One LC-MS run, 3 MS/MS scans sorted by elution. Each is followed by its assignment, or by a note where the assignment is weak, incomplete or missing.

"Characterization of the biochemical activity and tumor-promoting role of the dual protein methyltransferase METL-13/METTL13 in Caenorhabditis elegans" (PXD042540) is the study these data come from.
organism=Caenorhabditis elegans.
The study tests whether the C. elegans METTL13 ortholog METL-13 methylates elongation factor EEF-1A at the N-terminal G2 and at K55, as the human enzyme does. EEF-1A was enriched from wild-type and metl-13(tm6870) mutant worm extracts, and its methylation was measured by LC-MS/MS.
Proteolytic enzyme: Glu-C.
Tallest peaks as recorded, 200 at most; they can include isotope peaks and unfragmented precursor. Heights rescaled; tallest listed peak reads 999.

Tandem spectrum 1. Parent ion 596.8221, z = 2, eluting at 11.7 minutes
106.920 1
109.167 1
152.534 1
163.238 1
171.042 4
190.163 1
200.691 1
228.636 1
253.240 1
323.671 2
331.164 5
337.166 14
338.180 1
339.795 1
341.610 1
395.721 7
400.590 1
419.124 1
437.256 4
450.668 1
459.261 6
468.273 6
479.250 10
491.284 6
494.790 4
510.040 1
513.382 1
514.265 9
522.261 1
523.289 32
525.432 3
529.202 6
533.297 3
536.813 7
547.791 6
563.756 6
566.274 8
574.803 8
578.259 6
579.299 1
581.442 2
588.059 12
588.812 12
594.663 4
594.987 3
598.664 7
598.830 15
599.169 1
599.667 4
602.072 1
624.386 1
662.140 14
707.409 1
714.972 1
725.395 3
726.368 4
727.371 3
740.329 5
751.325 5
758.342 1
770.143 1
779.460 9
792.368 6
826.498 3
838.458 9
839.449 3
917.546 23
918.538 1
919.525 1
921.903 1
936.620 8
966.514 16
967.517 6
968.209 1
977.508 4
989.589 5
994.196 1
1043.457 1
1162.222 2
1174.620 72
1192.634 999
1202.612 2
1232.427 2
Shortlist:
1. [+26.0157]-VTQLRHGVQE (confidence 35%)
Annotated peaks:
459.261 → b8++
468.273 → b4
523.289 → b9++
624.386 → b5
838.458 → y7
917.546 → b8
966.514 → y8
967.517 → y8 M+1

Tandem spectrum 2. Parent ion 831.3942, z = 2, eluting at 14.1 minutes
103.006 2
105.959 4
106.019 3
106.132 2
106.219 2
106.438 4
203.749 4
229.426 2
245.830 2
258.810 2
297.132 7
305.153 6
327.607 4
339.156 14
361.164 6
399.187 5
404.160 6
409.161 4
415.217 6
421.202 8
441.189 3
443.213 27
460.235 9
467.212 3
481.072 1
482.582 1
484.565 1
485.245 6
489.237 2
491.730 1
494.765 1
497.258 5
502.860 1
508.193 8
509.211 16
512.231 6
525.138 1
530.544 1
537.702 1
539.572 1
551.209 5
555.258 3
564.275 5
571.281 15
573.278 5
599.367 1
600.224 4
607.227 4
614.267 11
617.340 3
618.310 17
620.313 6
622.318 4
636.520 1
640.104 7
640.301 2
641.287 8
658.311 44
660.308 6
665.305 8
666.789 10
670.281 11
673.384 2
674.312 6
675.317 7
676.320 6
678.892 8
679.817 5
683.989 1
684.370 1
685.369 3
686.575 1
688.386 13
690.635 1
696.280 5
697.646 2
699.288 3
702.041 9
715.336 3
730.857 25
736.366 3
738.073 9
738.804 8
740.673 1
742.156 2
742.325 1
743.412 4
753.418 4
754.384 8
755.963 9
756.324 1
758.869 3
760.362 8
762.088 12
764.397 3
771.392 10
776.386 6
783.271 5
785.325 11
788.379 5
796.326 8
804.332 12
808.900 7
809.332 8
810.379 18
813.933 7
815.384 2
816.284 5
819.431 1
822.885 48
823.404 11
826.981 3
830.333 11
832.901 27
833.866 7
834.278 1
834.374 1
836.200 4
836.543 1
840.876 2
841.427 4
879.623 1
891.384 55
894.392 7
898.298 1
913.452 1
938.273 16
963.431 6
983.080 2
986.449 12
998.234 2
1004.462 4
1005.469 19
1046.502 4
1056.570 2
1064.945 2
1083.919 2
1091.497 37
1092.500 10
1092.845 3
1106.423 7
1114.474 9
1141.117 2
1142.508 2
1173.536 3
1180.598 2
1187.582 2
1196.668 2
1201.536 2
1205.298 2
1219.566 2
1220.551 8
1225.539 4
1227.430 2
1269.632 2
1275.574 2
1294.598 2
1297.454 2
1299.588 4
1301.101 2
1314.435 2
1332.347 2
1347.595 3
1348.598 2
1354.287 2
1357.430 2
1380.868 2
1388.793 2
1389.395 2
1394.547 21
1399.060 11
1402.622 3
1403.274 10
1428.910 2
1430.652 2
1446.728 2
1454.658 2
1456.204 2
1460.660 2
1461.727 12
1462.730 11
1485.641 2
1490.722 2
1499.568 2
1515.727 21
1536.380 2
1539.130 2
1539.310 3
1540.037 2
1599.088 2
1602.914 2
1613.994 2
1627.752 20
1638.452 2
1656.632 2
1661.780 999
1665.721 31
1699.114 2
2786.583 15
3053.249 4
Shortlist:
1. SNLQQSISDAEQRGE (confidence 90%)
Calculated mass: 1660.7653 Da
Residues the ladder does not order: S1-N2, S8-E11, Q12-E15
Annotated peaks:
489.237 → y4
571.281 → b5
640.301 → b6-H2O
641.287 → b6-NH3
658.311 → b6
665.305 → y12-H2O++
674.312 → y12++
730.857 → y13++
754.384 → b7-NH3
771.392 → b7
822.885 → precursor-NH3++
891.384 → y8
986.449 → y9-H2O
1004.462 → y9
1091.497 → y10
1092.500 → y10 M+1
1173.536 → b11
1201.536 → y11-H2O
1219.566 → y11
1347.595 → y12
1348.598 → y12 M+1
1661.780 → precursor

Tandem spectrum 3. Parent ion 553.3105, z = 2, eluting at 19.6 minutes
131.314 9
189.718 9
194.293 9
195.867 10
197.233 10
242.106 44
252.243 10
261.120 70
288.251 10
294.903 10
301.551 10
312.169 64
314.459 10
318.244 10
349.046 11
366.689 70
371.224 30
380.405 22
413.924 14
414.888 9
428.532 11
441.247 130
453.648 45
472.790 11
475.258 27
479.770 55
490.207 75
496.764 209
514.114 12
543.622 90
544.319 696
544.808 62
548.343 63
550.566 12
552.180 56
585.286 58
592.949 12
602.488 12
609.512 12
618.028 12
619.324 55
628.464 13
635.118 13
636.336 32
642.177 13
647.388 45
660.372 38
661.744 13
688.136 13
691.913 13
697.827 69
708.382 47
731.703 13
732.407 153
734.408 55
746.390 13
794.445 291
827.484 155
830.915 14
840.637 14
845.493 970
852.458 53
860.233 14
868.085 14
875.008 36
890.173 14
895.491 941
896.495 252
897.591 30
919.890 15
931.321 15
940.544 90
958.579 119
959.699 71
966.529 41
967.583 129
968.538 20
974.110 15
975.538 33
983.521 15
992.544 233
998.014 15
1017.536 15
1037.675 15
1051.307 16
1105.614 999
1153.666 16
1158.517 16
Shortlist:
1. [+26.0157]-IATYRTLLE (confidence 85%)
Calculated mass: 1104.6179 Da
Residues the ladder does not order: R5-T6
Annotated peaks:
475.258 → b4
544.319 → precursor-H2O++
544.808 → precursor-NH3++
732.407 → b6
794.445 → y6
827.484 → b7-H2O
845.493 → b7
895.491 → y7
896.495 → y7 M+1
958.579 → b8
966.529 → y8